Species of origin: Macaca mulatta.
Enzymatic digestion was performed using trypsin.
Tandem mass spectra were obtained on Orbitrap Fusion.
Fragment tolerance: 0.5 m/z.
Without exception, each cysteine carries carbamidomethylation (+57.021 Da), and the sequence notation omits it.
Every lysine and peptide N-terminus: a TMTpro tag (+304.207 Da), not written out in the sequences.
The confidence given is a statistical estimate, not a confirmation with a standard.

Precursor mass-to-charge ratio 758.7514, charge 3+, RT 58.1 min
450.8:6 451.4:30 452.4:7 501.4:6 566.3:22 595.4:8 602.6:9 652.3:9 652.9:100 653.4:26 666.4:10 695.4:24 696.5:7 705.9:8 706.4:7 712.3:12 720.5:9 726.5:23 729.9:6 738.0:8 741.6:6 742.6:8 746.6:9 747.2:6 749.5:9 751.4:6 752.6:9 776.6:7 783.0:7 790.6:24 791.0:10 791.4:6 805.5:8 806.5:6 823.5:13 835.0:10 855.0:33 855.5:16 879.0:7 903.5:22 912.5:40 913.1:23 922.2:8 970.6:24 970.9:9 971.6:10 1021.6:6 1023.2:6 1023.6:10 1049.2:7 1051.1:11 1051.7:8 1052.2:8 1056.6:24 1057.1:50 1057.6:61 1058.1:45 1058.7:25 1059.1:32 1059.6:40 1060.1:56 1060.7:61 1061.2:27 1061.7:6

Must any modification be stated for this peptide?
The answer is no.

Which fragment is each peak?
mz,ion
451.4,y1
452.4,y1 M+1
501.4,b3++
566.3,y2
595.4,b5++
652.9,b6++
695.4,y3
696.5,y3 M+1
726.5,b7++
790.6,b8++
805.5,y4-H2O
823.5,y4
855.0,b9++
903.5,b10-H2O++
912.5,b10++
970.6,y5

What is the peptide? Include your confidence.
KYTTSDFQEDK
Chance of being right: 99%
Close rivals: nothing close

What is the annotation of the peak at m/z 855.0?
m/z 855.0 is b9++: the first 9 residues (KYTTSDFQE), charge 2+.